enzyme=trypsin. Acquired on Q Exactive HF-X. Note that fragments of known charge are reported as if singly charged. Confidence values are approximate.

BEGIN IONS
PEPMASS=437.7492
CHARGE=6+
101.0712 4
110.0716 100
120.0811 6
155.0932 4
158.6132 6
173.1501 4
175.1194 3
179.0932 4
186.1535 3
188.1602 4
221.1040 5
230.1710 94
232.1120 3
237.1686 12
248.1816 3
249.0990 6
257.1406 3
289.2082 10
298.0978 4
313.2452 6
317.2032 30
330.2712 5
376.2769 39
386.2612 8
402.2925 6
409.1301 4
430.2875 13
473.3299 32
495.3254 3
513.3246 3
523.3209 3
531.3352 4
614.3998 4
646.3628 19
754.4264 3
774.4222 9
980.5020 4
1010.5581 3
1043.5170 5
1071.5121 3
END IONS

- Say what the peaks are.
  376.2769 (y1 +K(+229.16)); 473.3299 (y2 +P); 237.1686 (y2++); 317.2032 (b1 +(+229.16)-S); 430.2875 (b2 +L); 531.3352 (b3 +T); 646.3628 (b4 +D); 774.4222 (b5 +Q); 1071.5121 (b7 +HC(+57.02)); 513.3246 (b3-H2O); 289.2082 (a1); 402.2925 (a2); 1043.5170 (a7); 298.0978 (internal-HC(+57.02)); 495.3254 (internal-HK(+229.16)); 754.4264 (internal-C(+57.02)VHK(+229.16)); 101.0712 (immonium Q); 110.0716 (immonium H); 120.0811 (immonium F); 230.1710 (whole tag)

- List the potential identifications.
  (+229.16)-SLTDQHC(+57.02)VHK(+229.16)FHSLPK(+229.16)
Assignment confidence: 99%

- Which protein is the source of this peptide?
  Nonsense-mediated mRNA decay factor SMG8 (SMG8, Q8ND04), residues 570 to 585.